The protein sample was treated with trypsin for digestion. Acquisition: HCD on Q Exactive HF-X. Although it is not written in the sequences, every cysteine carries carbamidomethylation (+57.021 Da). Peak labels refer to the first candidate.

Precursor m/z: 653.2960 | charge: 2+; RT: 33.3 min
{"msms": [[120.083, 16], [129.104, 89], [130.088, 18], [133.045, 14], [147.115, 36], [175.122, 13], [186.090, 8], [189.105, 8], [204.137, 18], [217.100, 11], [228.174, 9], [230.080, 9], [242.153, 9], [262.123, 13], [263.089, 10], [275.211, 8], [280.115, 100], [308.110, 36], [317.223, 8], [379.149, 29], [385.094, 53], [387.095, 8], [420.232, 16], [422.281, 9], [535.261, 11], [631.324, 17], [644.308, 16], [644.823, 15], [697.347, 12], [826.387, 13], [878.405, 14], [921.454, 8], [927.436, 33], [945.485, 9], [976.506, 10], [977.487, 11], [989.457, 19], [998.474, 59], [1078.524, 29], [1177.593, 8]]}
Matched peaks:
147.12,y1
275.21,y2
422.28,y3
697.35,y5
826.39,y6
927.44,y7
998.47,y8
308.11,b2
379.15,b3
129.10,y1-18
130.09,y1-17
133.05,a1
280.12,a2
120.08,imm F
Interpretation: CFATECDFKK 99%
Mods: only the fixed ones
Theoretical neutral mass: 1304.5529 Da
Explained intensity: 57%
Observed mass: 1304.577 Da
Stretches of unproven order: C1-F2, C6-D7